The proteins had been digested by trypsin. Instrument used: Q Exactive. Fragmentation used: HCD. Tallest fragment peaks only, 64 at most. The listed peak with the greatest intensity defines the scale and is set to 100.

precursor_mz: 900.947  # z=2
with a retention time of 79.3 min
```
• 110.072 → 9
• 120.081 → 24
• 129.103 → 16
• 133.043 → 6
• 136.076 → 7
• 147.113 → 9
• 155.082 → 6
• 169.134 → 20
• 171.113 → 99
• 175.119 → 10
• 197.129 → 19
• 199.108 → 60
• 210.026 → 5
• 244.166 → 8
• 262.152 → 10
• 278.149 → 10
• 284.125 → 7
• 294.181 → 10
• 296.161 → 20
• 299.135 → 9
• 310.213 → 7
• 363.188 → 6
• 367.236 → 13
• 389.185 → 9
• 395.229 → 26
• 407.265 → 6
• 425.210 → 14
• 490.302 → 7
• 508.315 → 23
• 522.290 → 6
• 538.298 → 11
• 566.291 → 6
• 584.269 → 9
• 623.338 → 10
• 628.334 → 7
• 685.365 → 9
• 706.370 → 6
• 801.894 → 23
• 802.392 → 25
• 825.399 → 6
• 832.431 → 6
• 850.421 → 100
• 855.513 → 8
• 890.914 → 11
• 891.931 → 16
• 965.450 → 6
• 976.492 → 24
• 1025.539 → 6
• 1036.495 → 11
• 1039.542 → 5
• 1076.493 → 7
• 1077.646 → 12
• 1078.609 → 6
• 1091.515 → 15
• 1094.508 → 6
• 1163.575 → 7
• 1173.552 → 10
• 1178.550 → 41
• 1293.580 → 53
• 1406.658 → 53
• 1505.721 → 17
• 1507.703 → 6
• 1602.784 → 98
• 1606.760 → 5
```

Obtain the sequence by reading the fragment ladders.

Given a precursor m/z of 900.947 and a charge of 2+, the neutral mass equals 1799.879 Da.

y ladder, starting at 19.018 for water plus a proton, read from the C-terminus:
y1 175.119: +156.101 = R
y2 262.152: +87.033 = S
y3 425.210: +163.058 = Y
y4 538.298: +113.088 = L/I
y5 685.365: +147.067 = F
y6 832.431: +147.066 = F
y8 976.492: +144.061 = a gap that fits G + S (order open)
y9 1091.515: +115.023 = D
y10 1178.550: +87.035 = S
y11 1293.580: +115.030 = D
y12 1406.658: +113.078 = L/I
y13 1505.721: +99.063 = V
y14 1602.784: +97.063 = P
Remaining mass between the last y ion and MH+: 198.10 = a gap that fits P + T (order open)

With a proton (1.007) as the starting point, the b ladder from the N-terminus reads:
b2 199.108: +198.101 = a gap that fits P + T (order open)
b3 296.161: +97.053 = P
b4 395.229: +99.068 = V
b5 508.315: +113.086 = L/I
b6 623.338: +115.023 = D
b8 825.399: +202.061 = a gap that fits A + M, or D + S (order open)

Putting the steps together: <198.101>PVLDSD<144.061>FFLYSR. This is not a full sequence. Read L as L or I.

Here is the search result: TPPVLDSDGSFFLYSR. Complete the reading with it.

Gap 198.101 -> TP (198.100)
Gap 144.061 -> GS (144.053)
Calculated mass 1799.873 Da; observed 1799.879 Da.

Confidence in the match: high
Peak identities: 175.119: y1 +R; 262.152: y2 +S; 425.210: y3 +Y; 538.298: y4 +L; 685.365: y5 +F; 832.431: y6 +F; 976.492: y8 +GS; 1091.515: y9 +D; 1178.550: y10 +S; 1293.580: y11 +D; 1406.658: y12 +L; 1505.721: y13 +V; 1602.784: y14 +P; 801.894: y14^2+; 850.421: y15^2+ +P; 199.108: b2 +TP; 296.161: b3 +P; 395.229: b4 +V; 508.315: b5 +L; 623.338: b6 +D; 825.399: b8 +SD; 278.149: b3-H2O; 490.302: b5-H2O; 171.113: a2; 367.236: a4; 891.931: prec-H2O^2+; 169.134: PV-CO internal; 197.129: PV internal; 294.181: PPV internal; 310.213: PVL internal; 407.265: PPVL internal; 522.290: PPVLD internal; 120.081: imm. F; 136.076: imm. Y; 802.392: y14^2+ 13C